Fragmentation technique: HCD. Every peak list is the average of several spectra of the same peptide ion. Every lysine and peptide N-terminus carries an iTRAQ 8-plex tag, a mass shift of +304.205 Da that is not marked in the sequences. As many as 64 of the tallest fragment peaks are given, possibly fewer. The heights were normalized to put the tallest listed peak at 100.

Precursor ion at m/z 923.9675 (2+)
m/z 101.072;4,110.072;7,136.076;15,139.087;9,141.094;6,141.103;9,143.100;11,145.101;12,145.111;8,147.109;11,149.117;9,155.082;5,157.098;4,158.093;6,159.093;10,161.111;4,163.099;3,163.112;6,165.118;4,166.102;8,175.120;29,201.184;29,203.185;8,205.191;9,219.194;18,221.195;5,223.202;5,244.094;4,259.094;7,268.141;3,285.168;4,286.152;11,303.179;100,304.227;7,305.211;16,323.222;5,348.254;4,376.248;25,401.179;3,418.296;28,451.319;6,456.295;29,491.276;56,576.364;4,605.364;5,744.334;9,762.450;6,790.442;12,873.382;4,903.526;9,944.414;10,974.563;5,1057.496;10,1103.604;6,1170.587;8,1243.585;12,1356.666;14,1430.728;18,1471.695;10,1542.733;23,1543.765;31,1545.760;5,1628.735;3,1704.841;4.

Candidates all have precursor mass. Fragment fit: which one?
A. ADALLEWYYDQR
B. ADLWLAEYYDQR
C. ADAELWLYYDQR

Selected: B, ADLWLAEYYDQR.

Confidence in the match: 99%
Ion assignments: y1 = 175.120, y2 = 303.179, y5 = 744.334, y6 = 873.382, y7 = 944.414, y8 = 1057.496, y9 = 1243.585, y10 = 1356.666, y11 = 1471.695, b1 = 376.248, b2 = 491.276, b4 = 790.442, b5 = 903.526, b6 = 974.563, b7 = 1103.604, y1-NH3 = 158.093, y2-H2O = 285.168, y2-NH3 = 286.152, y3-NH3 = 401.179, a1 = 348.254, a3 = 576.364, a4 = 762.450, DQ internal = 244.094, imm Q = 101.072, imm Y = 136.076, imm W = 159.093, intact tag = 305.211